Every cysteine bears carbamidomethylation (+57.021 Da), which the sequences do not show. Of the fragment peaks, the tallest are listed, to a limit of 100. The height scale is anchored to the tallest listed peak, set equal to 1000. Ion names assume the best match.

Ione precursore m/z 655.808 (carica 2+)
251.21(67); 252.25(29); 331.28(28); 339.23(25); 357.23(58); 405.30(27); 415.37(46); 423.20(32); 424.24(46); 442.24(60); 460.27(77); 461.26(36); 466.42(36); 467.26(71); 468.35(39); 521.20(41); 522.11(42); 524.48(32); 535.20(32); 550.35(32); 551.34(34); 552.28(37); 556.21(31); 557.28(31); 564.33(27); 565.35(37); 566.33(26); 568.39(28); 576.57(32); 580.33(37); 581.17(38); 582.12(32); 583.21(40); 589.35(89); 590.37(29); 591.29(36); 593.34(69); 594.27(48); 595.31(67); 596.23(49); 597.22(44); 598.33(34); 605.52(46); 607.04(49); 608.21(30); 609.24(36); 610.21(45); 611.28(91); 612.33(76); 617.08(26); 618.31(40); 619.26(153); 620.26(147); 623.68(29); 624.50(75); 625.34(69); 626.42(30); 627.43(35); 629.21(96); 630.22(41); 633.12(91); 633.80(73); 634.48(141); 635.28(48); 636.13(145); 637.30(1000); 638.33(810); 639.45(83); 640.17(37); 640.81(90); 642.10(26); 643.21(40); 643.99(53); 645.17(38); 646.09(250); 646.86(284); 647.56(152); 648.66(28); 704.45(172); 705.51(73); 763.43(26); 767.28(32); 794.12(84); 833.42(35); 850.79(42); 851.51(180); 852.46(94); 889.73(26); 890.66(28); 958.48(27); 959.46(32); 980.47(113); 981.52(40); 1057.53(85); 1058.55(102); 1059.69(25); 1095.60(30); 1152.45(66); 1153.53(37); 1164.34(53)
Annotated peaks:
b4: 331.28
y5: 589.35
y5 13C: 590.37
precursor-H2O²⁺: 646.86
y6: 704.45
y6 13C: 705.51
y7: 851.51
y7 13C: 852.46
y8: 980.47
y8 13C: 981.52
y9: 1095.60
Interpretation: TGGDEFDESIIK
Est. probability: 99%
Modified residues: none
Elemental formula: C56H87N13O23
Backbone bonds with an ion: 5 of 11
Protein: Cell shape-determining protein MreB (mreB, O51657)
Organism: Borreliella burgdorferi
Precursor neutral mass: 1309.601 Da
Order not fixed by the main ion series: T1-G3, E8-K12

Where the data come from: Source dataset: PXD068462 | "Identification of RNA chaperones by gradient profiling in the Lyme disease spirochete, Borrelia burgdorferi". Biological source: Borreliella burgdorferi. Conditions of this sample: run type: fraction series; strain: B31-5A4; material: cell lysate; medium: BSK-II medium; extract: glycerol gradient 10-40% fraction; fraction: fraction 5. The digesting enzyme was trypsin. Instrument and fragmentation method: LTQ Orbitrap Velos, CID. Fragment m/z values are accurate only to about 0.5.